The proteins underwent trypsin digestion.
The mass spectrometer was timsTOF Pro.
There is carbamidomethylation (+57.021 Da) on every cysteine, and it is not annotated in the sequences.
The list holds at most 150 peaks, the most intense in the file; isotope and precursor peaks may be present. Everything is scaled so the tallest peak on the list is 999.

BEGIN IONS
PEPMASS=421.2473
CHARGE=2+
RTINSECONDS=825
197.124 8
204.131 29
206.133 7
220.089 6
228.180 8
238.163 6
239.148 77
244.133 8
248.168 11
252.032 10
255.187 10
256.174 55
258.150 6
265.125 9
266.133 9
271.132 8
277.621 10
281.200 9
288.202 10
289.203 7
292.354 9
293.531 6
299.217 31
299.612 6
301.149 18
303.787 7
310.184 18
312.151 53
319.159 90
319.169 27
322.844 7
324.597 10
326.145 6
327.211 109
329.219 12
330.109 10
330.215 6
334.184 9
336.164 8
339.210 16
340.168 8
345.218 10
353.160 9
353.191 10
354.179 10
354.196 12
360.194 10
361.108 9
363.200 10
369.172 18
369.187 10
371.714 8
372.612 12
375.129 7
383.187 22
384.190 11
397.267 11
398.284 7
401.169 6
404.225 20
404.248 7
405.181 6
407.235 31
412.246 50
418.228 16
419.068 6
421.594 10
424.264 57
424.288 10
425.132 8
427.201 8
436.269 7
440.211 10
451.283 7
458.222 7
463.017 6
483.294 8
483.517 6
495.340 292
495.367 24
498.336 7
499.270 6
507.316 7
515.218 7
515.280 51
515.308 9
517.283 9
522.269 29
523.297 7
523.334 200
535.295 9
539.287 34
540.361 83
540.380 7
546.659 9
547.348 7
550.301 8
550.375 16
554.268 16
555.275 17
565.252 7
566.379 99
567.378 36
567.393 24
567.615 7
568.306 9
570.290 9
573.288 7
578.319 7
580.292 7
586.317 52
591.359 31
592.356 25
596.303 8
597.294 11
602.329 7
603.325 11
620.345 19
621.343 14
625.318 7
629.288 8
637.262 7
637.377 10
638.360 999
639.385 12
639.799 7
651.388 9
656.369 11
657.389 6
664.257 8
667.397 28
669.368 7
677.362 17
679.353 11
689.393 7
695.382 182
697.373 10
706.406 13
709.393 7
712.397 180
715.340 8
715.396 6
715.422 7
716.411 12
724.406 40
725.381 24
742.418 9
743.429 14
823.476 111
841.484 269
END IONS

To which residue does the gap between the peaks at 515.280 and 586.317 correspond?
Observed difference: 71.037. Matching residue: alanine (A). Residue mass: 71.037.

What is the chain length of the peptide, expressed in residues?
Residues: 8.

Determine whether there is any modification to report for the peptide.
No, none.

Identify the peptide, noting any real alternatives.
{"VRAPVDGK": 0.99}

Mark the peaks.
204.131 is y2 | 228.180 is a2 | 238.163 is b2-H2O | 239.148 is b2-NH3 | 256.174 is b2 | 299.217 is a3 | 301.149 is y3-H2O | 310.184 is b3-NH3 | 312.151 is int(PVD) | 319.159 is y3 | 327.211 is b3 | 363.200 is y7-NH3^2 | 369.172 is int(PVDG) | 371.714 is y7^2 | 383.187 is int(APVD) | 384.190 is int(APVD) 13C | 407.235 is b4-NH3 | 412.246 is precursor-H2O^2 | 418.228 is y4 | 424.264 is b4 | 495.340 is a5 | 515.280 is y5 | 523.334 is b5 | 568.306 is y6-H2O | 586.317 is y6 | 620.345 is b6-H2O | 621.343 is b6-H2O 13C | 638.360 is b6 | 677.362 is b7-H2O | 695.382 is b7 | 724.406 is y7-H2O | 725.381 is y7-NH3 | 742.418 is y7 | 841.484 is precursor

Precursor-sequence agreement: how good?
Since the calculated m/z is 421.2482, the error works out to -2.0 ppm.

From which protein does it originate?
Trigger factor (tig, B8GX17), residues 248 to 255.

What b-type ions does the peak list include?
b2, b3, b4, b5, b6 and b7.

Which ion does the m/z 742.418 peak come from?
The m/z 742.418 peak is y7, meaning the last 7 residues (RAPVDGK), charge 1+.